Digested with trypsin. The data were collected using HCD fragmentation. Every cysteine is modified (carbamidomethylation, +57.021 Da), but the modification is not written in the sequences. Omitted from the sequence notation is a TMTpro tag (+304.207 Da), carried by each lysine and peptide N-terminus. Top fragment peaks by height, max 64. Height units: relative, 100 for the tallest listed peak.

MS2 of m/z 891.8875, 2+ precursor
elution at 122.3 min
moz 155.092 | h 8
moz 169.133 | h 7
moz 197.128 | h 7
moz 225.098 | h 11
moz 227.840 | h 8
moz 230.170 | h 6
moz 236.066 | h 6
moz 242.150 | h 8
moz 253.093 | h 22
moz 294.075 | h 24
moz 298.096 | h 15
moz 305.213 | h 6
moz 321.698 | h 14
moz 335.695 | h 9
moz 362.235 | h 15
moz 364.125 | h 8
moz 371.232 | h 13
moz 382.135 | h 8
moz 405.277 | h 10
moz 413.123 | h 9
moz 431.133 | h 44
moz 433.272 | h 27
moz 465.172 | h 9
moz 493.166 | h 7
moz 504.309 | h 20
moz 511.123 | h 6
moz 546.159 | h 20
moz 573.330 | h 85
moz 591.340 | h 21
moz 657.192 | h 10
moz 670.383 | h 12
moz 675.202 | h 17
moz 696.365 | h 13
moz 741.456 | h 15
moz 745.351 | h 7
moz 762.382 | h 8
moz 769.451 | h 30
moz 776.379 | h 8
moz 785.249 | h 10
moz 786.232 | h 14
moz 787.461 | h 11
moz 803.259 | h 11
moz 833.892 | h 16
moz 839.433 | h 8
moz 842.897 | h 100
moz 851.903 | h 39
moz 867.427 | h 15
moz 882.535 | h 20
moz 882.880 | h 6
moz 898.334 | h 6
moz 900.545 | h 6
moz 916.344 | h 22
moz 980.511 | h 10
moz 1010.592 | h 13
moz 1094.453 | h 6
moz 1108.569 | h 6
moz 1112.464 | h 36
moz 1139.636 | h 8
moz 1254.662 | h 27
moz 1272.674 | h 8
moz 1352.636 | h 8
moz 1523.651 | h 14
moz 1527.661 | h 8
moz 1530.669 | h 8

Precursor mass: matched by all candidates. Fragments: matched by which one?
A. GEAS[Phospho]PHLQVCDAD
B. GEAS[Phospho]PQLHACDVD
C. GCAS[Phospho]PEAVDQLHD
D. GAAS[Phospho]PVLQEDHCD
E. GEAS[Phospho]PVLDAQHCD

D, i.e. GAAS[Phospho]PVLQEDHCD. How many b and y ions match? 1 for A, 1 for B, 1 for C, 15 for D and 5 for E.

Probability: 99%
Peak identities: 842.897 -> parent-H3PO4^2+, 573.330 -> b4-H3PO4, 431.133 -> y3, 1112.464 -> y9, 769.451 -> b6-H3PO4, 1254.662 -> b10-H3PO4, 433.272 -> b2, 294.075 -> y2, 253.093 -> internal-DH, 916.344 -> y7, 546.159 -> y4, 504.309 -> b3, 882.535 -> b7-H3PO4, 675.202 -> y5, 362.235 -> b1, 298.096 -> internal-HC, 867.427 -> b6, 786.232 -> y6-NH3, 696.365 -> b11-H3PO4^2+, 1010.592 -> b8-H3PO4, 670.383 -> b5-H3PO4, 803.259 -> y6, 225.098 -> internal-DH-CO, 980.511 -> b7, 405.277 -> a2, 785.249 -> y6-H2O, 657.192 -> y5-H2O, 413.123 -> y3-H2O, 1139.636 -> b9-H3PO4, 364.125 -> internal-S[Phospho]PV, 382.135 -> internal-EDH, 1352.636 -> b10, 776.379 -> b12-H3PO4^2+, 839.433 -> a6, 242.150 -> internal-LQ, 197.128 -> internal-PV, 745.351 -> b11^2+, 169.133 -> internal-PV-CO, 305.213 -> cleaved tag, 898.334 -> y7-H2O, 1094.453 -> y9-H2O, 882.880 -> parent-H2O^2+, 1108.569 -> b8